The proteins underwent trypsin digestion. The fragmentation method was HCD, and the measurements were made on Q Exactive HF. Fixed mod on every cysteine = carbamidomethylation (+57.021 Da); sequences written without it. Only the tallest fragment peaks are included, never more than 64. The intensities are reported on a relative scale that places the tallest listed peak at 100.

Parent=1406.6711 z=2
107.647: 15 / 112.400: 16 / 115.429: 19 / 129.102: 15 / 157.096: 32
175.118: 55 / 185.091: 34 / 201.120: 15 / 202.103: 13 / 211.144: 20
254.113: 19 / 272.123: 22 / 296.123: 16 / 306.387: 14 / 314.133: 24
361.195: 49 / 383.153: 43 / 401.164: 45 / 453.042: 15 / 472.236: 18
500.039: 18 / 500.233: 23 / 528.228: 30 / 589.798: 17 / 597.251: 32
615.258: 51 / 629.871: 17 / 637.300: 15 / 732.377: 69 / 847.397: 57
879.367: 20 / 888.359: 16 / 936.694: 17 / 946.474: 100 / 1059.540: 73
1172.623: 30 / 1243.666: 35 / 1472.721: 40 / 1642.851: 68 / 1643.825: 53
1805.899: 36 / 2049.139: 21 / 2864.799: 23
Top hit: SPSEVDYTQYGIDNALIVDNTGVWR
Chance of being right: 0.99
Calculated monoisotopic mass: 2811.3352 Da
Precursor error: -2.7 ppm
Matched intensity: 75%
Bond coverage: 17 of 24
Order not fixed by the main ion series: S1-P2, Y7-T8, G11-I12, D13-N14, N20-V23
Fragment annotation:
- 157.096: a2
- 175.118: y1
- 185.091: b2
- 254.113: b3-H2O
- 272.123: b3
- 296.123: internal PSE-H2O
- 314.133: internal PSE
- 361.195: y2
- 383.153: b4-H2O
- 401.164: b4
- 472.236: a5
- 500.233: b5
- 528.228: internal PSEVD
- 597.251: b6-H2O
- 615.258: b6
- 732.377: y6
- 847.397: y7
- 879.367: b8
- 946.474: y8
- 1059.540: y9
- 1172.623: y10
- 1243.666: y11
- 1472.721: y13
- 1642.851: y15
- 1805.899: y16